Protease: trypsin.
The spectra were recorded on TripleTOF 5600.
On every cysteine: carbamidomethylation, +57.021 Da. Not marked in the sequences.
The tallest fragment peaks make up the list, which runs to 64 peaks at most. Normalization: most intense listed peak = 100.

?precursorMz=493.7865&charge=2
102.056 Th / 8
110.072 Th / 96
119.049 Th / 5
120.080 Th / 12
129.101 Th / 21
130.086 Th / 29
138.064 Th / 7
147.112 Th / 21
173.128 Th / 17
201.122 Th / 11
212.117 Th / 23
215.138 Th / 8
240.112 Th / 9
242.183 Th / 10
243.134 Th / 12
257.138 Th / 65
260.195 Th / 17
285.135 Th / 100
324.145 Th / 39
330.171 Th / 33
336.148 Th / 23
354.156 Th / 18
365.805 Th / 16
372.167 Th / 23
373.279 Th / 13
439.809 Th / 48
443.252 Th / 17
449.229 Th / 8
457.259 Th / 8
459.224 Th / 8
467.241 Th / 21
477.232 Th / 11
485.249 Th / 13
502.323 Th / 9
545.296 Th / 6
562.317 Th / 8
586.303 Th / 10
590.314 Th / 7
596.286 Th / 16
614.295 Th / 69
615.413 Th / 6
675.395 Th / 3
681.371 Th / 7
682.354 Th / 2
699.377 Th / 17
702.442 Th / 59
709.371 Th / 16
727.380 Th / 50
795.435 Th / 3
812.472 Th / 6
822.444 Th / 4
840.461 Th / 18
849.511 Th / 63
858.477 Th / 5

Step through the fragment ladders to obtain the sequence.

Neutral precursor mass: 985.558 Da, from m/z 493.7865 at charge 2+.

The y ions, taken from the C-terminus, build up from water plus a proton (19.018):
y1 147.112: +128.094 = K
y2 260.195: +113.083 = L/I
y3 373.279: +113.084 = L/I
y4 502.323: +129.044 = E
y5 615.413: +113.090 = L/I
y6 702.442: +87.029 = S
y7 849.511: +147.069 = F
Last y ion to whole peptide (MH+): 137.05 = H

b series read N-terminus first; origin at a proton (1.007):
b2 285.135: +284.128 = a mass that would fit F + H
b3 372.167: +87.032 = S
b4 485.249: +113.082 = L/I
b5 614.295: +129.046 = E
b6 727.380: +113.085 = L/I
b7 840.461: +113.081 = L/I
Last b ion to whole peptide (MH+, less water): 128.09 = K

Calculated mass 985.560 Da; matched peptide HFSIELLK. Caveat: nothing in these steps tells L from I.

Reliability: 99%
Peak annotations: 102.06 = imm(E), 110.07 = imm(H), 120.08 = imm(F), 129.10 = y1-H2O, 130.09 = y1-NH3, 147.11 = y1, 173.13 = int. SI-CO, 201.12 = int. SI, 215.14 = int. IE-CO, 243.13 = int. IE, 257.14 = a2, 260.20 = y2, 285.14 = b2, 354.16 = b3-H2O, 372.17 = b3, 373.28 = y3, 443.25 = int. SIEL, 457.26 = a4, 467.24 = b4-H2O, 477.23 = int. FSIE, 485.25 = b4, 502.32 = y4, 586.30 = a5, 596.29 = b5-H2O, 614.30 = b5, 615.41 = y5, 702.44 = y6, 709.37 = b6-H2O, 727.38 = b6, 812.47 = a7, 822.44 = b7-H2O, 840.46 = b7, 849.51 = y7